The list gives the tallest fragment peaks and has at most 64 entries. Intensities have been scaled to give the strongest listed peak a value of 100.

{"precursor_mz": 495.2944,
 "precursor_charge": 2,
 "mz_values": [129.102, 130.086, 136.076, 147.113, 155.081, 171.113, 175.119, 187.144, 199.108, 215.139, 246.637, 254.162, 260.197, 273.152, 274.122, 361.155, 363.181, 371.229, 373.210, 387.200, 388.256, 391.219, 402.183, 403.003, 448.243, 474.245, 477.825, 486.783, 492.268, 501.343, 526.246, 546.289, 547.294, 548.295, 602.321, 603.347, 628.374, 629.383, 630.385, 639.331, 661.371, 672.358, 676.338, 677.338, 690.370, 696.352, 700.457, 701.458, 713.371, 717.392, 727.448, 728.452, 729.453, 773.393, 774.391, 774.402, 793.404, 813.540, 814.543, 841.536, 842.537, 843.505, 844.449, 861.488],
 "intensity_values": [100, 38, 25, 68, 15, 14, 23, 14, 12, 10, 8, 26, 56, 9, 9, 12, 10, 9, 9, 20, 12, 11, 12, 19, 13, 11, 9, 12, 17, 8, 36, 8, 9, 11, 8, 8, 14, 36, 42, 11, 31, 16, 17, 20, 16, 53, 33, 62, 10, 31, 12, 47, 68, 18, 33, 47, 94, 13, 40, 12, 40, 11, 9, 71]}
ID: KSLC[+57.0215]IQIK, 0.99
PTMs: carbamidomethylation on C4; Chemical formula: C43H80N12O12S; Calculated mass: 988.5739 Da; Error: +0.3 ppm; Share of listed intensity explained: 28%; Taxon: Mus musculus; Precursor neutral mass: 988.574 Da; Residues the ladder does not order: S2-L3
Peak labels: y1+ 147.113; y2+ 260.197; y3+ 388.256; y4+ 501.343; y5+ 661.371; y7+ 861.488; y1-H2O+ 129.102; y1-NH3+ 130.086; y3-NH3+ 371.229; b2-NH3+ 199.108; b6-NH3+ 713.371; precursor-NH3++ 486.783; int. SLC[+57.0215] 361.155; int. C[+57.0215]IQ 402.183

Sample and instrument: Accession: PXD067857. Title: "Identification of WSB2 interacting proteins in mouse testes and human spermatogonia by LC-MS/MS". Organisms in this study: Homo sapiens and Mus musculus. The sample: material: testis lysate; treatment: control IgG pull-down. The protein sample was treated with trypsin for digestion. Data were collected on Orbitrap Fusion Lumos. Peaks come from MaxQuant's processed lists, in which most multiply charged fragments are given as 1+.